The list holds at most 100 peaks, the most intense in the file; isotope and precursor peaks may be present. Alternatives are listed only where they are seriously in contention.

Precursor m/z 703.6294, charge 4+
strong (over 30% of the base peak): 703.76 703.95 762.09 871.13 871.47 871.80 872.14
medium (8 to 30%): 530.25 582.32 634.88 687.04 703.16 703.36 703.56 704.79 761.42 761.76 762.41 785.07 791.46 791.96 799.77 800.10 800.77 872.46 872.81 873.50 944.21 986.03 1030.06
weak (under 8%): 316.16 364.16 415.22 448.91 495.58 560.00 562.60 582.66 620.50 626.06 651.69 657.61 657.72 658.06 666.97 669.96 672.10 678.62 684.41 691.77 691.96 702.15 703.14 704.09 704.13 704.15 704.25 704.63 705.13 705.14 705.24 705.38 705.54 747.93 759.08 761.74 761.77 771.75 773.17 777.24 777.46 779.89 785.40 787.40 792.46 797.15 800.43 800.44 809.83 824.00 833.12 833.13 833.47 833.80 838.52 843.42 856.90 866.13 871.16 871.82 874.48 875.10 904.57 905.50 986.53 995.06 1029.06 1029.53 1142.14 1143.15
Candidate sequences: {"TVDVDPKSPQYSQVIHRLPMPYLK": 0.90}
Mods: none
Formula: C128H203N33O36S
Monoisotopic mass: 2810.4789 Da
Intensity explained: 43%
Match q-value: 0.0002
Matched peaks: 747.93 is y12^2; 791.46 is y13^2; 582.32 is y14^3; 1029.06 is y17^2; 761.42 is y19^3; 799.77 is y20^3; 871.13 is y22^3; 316.16 is b3; 415.22 is b4; 530.25 is b5; 582.66 is y14^3+i; 761.76 is y19^3+i; 762.09 is y19^3+2i; 791.96 is y13^2+i; 792.46 is y13^2+2i; 871.47 is y22^3+i; 871.80 is y22^3+2i; 872.14 is y22^3+3i

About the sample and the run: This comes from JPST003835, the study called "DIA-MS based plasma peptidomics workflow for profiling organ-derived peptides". In terms of species, the sample is from Mus musculus. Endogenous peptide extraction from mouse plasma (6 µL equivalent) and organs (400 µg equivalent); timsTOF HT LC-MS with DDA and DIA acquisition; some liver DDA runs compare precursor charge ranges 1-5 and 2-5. Experimental condition: material: liver; extract: endogenous peptide extract. Enzyme field: none; sample not digested. For these measurements the instrument was timsTOF HT.